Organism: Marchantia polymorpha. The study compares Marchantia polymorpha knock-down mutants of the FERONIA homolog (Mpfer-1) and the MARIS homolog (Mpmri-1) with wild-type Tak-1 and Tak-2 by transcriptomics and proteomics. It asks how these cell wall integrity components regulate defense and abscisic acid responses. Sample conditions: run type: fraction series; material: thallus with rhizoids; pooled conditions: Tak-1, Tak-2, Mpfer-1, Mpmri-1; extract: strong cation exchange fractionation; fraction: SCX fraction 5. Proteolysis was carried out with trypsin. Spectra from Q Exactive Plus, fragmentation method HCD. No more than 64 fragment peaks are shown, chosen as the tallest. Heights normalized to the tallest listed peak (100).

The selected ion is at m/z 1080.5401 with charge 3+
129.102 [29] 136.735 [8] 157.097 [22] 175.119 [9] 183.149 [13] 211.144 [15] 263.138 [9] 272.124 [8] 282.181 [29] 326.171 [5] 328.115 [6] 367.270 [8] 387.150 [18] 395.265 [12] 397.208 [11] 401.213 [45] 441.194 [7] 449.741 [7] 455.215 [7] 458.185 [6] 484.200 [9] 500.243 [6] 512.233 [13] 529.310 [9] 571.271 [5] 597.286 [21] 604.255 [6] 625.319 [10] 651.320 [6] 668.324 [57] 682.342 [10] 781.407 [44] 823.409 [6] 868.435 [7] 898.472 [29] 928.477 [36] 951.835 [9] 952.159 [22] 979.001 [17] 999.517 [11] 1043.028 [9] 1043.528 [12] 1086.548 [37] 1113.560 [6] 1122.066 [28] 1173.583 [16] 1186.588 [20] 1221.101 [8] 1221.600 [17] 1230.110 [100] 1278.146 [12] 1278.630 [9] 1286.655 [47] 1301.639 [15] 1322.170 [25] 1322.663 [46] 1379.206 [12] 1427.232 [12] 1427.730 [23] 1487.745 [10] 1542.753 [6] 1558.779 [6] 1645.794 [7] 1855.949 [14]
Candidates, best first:
1. GVDDPLAISEASQTPLSASVQSSTPNSAKPER	0.99
Modifications: none | Chemical formula: C135H223N39O53 | Calculated mass: 3238.5953 Da | Precursor error: +1.0 ppm | Explained intensity: 85% | Backbone bonds with an ion: 23 of 31 | Species: Marchantia polymorpha
Annotation: 129.102 a2; 157.097 b2; 175.119 y1; 183.149 int PL-CO; 211.144 int PL; 272.124 b3; 282.181 int PLA; 326.171 int DPL; 328.115 int DDP; 387.150 b4; 395.265 int PLAI; 397.208 int DPLA; 401.213 y3; 441.194 int DDPL; 449.741 y8²⁺; 484.200 b5; 529.310 y4; 597.286 b6; 651.320 y12²⁺; 668.324 b7; 781.407 b8; 823.409 y16²⁺; 868.435 b9; 898.472 y8; 928.477 y18²⁺; 979.001 y19²⁺; 999.517 y9; 1043.028 y20²⁺; 1043.528 y20²⁺+i; 1086.548 y10; 1113.560 y22-NH3²⁺; 1122.066 y22²⁺; 1173.583 y11; 1186.588 y23²⁺; 1221.101 y24-H2O²⁺; 1221.600 y24-H2O²⁺+i; 1230.110 y24²⁺; 1286.655 y25²⁺; 1301.639 y12; 1322.170 y26²⁺; 1322.663 y26²⁺+i; 1427.232 y28²⁺; 1427.730 y28²⁺+i; 1487.745 y14; 1558.779 y15; 1855.949 y18